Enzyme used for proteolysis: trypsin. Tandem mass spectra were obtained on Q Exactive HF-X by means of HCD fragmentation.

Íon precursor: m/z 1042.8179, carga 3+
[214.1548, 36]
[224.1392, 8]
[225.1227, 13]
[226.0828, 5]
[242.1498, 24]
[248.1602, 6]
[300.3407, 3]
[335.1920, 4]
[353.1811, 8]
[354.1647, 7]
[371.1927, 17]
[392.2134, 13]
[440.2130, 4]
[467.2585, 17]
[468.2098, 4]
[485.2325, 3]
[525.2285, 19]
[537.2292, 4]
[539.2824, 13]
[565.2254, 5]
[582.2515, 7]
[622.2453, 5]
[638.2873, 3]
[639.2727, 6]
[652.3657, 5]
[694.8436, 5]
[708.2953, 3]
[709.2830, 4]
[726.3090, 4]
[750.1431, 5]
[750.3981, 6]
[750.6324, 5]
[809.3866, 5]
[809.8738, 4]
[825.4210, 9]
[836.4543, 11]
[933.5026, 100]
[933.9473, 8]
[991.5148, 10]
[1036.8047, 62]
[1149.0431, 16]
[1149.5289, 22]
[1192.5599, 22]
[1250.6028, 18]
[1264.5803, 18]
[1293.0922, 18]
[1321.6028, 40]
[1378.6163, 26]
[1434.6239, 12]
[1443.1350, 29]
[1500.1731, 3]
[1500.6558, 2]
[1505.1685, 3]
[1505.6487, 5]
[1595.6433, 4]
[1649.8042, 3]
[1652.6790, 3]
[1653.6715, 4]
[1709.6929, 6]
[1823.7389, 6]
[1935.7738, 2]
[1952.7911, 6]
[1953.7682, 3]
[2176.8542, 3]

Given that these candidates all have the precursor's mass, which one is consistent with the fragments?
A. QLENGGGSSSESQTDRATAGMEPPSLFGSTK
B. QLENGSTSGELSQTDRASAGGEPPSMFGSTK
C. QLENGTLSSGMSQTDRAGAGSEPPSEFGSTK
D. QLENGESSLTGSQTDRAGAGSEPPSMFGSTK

A
How many b and y ions does each candidate match? 20 for A, 11 for B, 11 for C and 11 for D.

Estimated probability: 99%
Annotation: {"248.1602": "y2", "335.1920": "y3", "392.2134": "y4", "539.2824": "y5", "652.3657": "y6", "836.4543": "y8", "933.5026": "y9", "467.2585": "y9++", "1250.6028": "y12", "825.4210": "y16++", "1149.0431": "y22++", "1192.5599": "y23++", "1264.5803": "y25++", "1293.0922": "y26++", "1321.6028": "y27++", "1378.6163": "y28++", "1443.1350": "y29++", "242.1498": "b2", "371.1927": "b3", "485.2325": "b4", "1434.6239": "y29-NH3++", "224.1392": "b2-H2O", "225.1227": "b2-NH3", "353.1811": "b3-H2O", "354.1647": "b3-NH3", "468.2098": "b4-NH3", "525.2285": "b5-NH3", "582.2515": "b6-NH3", "638.2873": "b7-H2O", "639.2727": "b7-NH3", "726.3090": "b8-NH3", "214.1548": "a2", "1036.8047": "p-H2O+++"}